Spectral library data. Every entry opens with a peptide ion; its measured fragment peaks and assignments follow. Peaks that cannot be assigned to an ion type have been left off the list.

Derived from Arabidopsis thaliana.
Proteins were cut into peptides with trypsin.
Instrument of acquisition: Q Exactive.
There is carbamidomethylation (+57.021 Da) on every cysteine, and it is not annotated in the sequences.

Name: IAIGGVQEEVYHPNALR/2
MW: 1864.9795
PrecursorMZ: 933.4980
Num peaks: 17
136.076 40 imm(Y)
157.134 13 a2
175.119 30 y1
185.129 25 b2
228.135 17 int. VQ
283.140 8 int. PNA
285.156 11 int. GVQ
299.172 16 int. NAL
570.337 100 y5
707.395 38 y6
870.463 40 y7
969.537 22 y8
1098.571 29 y9
1227.617 31 y10
1338.645 15 y11-NH3
1355.673 38 y11
1568.791 25 y14
Confidence in the match: 99%